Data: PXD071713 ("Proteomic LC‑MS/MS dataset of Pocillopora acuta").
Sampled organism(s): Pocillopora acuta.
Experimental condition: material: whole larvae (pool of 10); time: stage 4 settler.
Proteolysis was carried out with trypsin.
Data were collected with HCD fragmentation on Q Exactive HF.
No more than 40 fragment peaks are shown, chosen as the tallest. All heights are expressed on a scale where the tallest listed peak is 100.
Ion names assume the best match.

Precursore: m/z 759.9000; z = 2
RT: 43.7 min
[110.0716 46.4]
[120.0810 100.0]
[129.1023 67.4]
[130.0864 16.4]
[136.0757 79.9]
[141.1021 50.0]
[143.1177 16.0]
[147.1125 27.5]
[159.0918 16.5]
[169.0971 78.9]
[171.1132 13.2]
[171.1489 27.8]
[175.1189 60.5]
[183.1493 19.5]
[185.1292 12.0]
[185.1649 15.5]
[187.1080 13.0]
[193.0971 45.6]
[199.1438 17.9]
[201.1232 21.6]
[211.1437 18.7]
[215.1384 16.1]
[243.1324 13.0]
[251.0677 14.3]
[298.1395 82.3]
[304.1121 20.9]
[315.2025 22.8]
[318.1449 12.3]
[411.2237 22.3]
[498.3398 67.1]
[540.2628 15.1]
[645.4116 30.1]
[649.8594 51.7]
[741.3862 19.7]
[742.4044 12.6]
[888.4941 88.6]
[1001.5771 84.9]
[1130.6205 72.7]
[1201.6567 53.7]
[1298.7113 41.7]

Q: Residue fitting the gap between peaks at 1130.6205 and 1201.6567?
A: The residue mass of alanine (A) is 71.0371, which matches the gap of 71.0362.

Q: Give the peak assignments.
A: 175.1189 (y1) | 498.3398 (y4) | 645.4116 (y5) | 888.4941 (y7) | 1001.5771 (y8) | 1130.6205 (y9) | 1201.6567 (y10) | 1298.7113 (y11) | 649.8594 (y11 2+) | 318.1449 (b3) | 193.0971 (a2) | 141.1021 (internal PA-CO) | 169.0971 (internal PA) | 183.1493 (internal PL-CO) | 211.1437 (internal PL) | 215.1384 (internal EL-CO) | 243.1324 (internal EL) | 298.1395 (internal PAE) | 411.2237 (internal PAEL) | 540.2628 (internal PAELE) | 120.0810 (immonium F) | 136.0757 (immonium Y)

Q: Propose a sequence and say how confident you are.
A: {"GYPAELENFPLLR": "99%"}

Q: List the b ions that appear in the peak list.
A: b3.